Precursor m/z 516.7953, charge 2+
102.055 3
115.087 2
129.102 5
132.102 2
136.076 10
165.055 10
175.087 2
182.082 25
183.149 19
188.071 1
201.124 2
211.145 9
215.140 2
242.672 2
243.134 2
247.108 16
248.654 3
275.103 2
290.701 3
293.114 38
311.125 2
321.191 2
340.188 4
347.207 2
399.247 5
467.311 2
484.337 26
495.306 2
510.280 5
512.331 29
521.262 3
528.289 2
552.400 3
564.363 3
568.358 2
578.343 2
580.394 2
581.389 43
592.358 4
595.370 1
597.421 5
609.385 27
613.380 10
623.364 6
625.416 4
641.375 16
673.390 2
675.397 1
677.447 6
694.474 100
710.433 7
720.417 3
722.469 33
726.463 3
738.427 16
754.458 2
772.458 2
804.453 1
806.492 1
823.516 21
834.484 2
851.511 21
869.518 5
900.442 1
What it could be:
1. RKNLPIEY (confidence 65%)
2. RKNLEPIY (confidence 35%)
Fragment matches for the leading candidate:
  102.055 immonium E
  136.076 immonium Y
  182.082 y1
  293.114 y2-H2O
  311.125 y2
  340.188 internal-PIE
  399.247 b3
  484.337 a4
  495.306 b4-NH3
  512.331 b4
  521.262 y4
  581.389 a5
  592.358 b5-NH3
  609.385 b5
  694.474 a6
  722.469 b6
  823.516 a7
  834.484 b7-NH3
  851.511 b7

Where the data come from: Biological source: Caenorhabditis elegans. Conditions of this sample: strain: syp-4::ha(ie29); gfp::cosa-1(meIs8); genotype: HA-tagged SYP-4, GFP-tagged COSA-1; material: meiotic nuclei from germline; time: young adult (48 hours after L1); medium: peptone-enriched nematode growth medium with E. coli OP50; treatment: bait: anti-HA antibody (SYP-4::HA); extract: anti-HA immunoprecipitation, in-gel digestion. Protease: chymotrypsin.